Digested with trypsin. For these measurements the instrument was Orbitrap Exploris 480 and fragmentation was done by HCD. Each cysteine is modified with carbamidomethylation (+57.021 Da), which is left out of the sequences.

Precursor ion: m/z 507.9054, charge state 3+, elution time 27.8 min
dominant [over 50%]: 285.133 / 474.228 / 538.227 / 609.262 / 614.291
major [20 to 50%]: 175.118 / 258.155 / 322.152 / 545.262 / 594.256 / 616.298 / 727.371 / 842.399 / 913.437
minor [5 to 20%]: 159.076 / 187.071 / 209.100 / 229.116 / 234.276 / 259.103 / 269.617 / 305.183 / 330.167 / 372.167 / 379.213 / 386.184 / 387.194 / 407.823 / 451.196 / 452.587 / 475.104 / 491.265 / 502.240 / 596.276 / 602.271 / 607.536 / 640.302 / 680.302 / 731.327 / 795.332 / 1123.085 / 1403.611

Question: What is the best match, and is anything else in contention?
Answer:
1. FHTLDIDAASEM[Oxidation]R	99%

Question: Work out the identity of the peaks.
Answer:
159.076 → internal AS
175.118 → y1
187.071 → internal DA
229.116 → internal LD
258.155 → y2-CH4SO
269.617 → y4²⁺
285.133 → b2
322.152 → y2
330.167 → internal TLD
386.184 → b3
387.194 → y3-CH4SO
451.196 → y3
474.228 → y4-CH4SO
538.227 → y4
545.262 → y5-CH4SO
596.276 → b5-H2O
609.262 → y5
614.291 → b5
616.298 → y6-CH4SO
680.302 → y6
727.371 → b6
731.327 → y7-CH4SO
795.332 → y7
842.399 → b7
913.437 → b8

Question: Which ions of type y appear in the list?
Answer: y1, y2, y3, y4, y5, y6 and y7.

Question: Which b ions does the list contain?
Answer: b2, b3, b5, b6, b7 and b8.

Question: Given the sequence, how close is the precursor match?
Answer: Since the calculated m/z is 507.9049, the error works out to +0.9 ppm.